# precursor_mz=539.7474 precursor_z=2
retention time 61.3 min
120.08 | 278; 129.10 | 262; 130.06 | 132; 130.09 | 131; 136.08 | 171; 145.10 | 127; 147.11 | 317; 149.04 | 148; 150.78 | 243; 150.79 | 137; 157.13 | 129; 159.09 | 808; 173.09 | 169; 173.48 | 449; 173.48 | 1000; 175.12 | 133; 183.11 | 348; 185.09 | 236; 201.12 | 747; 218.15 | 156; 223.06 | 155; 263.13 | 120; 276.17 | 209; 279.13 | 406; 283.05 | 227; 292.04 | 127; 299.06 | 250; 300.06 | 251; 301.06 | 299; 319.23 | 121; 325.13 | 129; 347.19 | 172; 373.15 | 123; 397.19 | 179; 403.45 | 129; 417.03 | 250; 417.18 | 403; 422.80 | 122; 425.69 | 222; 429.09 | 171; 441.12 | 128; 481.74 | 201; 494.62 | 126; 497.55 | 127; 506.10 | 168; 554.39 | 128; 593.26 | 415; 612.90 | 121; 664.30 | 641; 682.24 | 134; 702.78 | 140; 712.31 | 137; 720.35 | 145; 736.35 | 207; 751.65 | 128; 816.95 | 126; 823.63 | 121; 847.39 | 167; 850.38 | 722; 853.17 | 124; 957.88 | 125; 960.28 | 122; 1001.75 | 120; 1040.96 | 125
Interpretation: EVWADMEAK 99%
Formula: C47H71N11O16S
Calculated monoisotopic mass: 1077.4801 Da
Order not fixed by the main ion series: E1-V2, D5-M6
Annotated peaks: 129.10 -> y1-18 | 130.09 -> y1-17 | 147.11 -> y1 | 159.09 -> imm W | 201.12 -> a2 | 218.15 -> y2 | 347.19 -> y3 | 373.15 -> int. WAD | 397.19 -> b3-18 | 417.18 -> y7-17^2+ | 425.69 -> y7^2+ | 593.26 -> y5 | 664.30 -> y6 | 850.38 -> y7

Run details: The material is from Chlamydomonas reinhardtii. Experimental condition: material: soluble secretome of mating gametes; extract: SDS-PAGE gel slice, tryptic digest. Protein digestion was performed with trypsin. The instrument in this experiment was Orbitrap Fusion; ions were fragmented by HCD.